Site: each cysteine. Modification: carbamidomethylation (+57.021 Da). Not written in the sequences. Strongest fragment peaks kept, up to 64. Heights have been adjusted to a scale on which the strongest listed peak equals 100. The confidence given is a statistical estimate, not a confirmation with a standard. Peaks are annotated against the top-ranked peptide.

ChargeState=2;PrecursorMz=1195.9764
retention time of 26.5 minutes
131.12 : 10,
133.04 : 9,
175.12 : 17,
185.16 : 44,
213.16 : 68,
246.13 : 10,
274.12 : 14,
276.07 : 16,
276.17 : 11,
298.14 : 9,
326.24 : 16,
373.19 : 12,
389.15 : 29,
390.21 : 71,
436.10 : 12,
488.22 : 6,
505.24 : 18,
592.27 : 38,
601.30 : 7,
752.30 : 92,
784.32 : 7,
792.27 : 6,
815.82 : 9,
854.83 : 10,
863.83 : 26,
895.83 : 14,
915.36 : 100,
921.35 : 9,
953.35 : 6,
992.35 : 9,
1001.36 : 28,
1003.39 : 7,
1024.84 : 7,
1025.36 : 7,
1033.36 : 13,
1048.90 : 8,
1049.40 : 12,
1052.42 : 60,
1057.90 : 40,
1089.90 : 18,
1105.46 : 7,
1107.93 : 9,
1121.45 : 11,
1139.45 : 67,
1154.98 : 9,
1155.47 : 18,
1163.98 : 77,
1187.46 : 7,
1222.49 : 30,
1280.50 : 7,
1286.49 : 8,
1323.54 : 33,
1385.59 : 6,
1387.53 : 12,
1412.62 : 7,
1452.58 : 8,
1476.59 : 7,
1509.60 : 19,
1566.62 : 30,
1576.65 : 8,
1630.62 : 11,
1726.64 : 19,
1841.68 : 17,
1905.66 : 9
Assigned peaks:
175.12 y_1
276.17 y_2
390.21 y_3
505.24 y_4
592.27 y_5
752.30 y_6
915.36 y_7
1052.42 y_8
1139.45 y_9
1286.49 y_10
1387.53 y_11
1630.62 y_14
815.82 y_14^2
895.83 y_15^2
953.35 y_16^2
1033.36 y_17^2
1089.90 y_18^2
213.16 b_2
326.24 b_3
601.30 b_5
1105.46 b_10
1476.59 b_13
373.19 y_3-17
1121.45 y_9-18
1222.49 y_10-64
1323.54 y_11-64
1452.58 y_12-64
1509.60 y_13-64
1566.62 y_14-64
1726.64 y_15-64
863.83 y_15-64^2
1841.68 y_16-64
921.35 y_16-64^2
1001.36 y_17-64^2
1024.84 y_17-17^2
1057.90 y_18-64^2
1049.40 b_18-18^2
185.16 a_2
1163.98 precursor-64^2
1187.46 precursor-17^2
246.13 internal LC-28
274.12 internal LC
276.07 internal CD
389.15 internal LCD
436.10 internal CDC
488.22 internal VLCD
133.04 immonium C(cam)
Rank 1: LVLCDCGGETM[Oxidation]SHYCSDNTR
Certainty: 99%
Formula: C93H147N29O37S4 | Theoretical neutral mass: 2389.9396 Da | Error: -0.5 ppm | Bond coverage: 16 of 19 | Residues whose order the peaks leave open: L1-V2, G7-E9

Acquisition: The specimen is from Prevotella intermedia ATCC 25611 = DSM 20706. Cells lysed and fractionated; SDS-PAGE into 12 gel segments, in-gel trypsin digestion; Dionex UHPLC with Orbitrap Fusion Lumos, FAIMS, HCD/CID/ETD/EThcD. Sample conditions: strain: ATCC 25611. Proteins were subjected to digestion with trypsin. Mass spectrometer: Orbitrap Fusion Lumos.